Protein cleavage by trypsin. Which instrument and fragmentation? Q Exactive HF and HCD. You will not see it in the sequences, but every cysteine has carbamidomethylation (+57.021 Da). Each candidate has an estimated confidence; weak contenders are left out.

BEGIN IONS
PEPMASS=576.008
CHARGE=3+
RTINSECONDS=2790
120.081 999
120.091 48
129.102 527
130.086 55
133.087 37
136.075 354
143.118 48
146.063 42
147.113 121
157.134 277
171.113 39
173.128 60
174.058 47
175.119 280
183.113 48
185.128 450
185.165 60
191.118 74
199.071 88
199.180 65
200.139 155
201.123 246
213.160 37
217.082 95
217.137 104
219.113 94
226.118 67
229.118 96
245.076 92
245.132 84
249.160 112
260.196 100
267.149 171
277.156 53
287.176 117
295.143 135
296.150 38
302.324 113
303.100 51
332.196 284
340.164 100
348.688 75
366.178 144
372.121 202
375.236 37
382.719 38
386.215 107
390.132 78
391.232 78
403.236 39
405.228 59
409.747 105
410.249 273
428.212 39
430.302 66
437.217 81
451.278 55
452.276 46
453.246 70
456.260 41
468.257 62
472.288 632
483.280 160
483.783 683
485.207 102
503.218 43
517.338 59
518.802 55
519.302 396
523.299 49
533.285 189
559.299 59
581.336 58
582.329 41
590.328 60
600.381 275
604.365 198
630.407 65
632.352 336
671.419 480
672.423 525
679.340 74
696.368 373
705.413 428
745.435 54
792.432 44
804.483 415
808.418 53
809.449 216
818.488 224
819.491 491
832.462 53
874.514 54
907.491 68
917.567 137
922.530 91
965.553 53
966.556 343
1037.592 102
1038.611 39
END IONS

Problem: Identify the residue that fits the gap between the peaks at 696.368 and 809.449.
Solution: With a residue mass of 113.084, leucine or isoleucine (L/I) matches the gap of 113.081.

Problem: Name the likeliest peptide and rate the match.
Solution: DLKPQNLLVTSSGLLK
Conf.: secure

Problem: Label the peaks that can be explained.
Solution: 129.102 y1-H2O | 130.086 y1-NH3 | 147.113 y1 | 201.123 a2 | 229.118 b2 | 260.196 y2 | 348.688 b6^2 | 405.228 b7^2 | 430.302 y4 | 517.338 y5 | 582.329 b5 | 604.365 y6 | 679.340 b6-NH3 | 696.368 b6 | 705.413 y7 | 792.432 b7-NH3 | 804.483 y8 | 809.449 b7 | 917.567 y9 | 922.530 b8

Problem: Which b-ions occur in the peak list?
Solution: b2, b5, b6, b7 and b8.

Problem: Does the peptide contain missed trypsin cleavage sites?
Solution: No.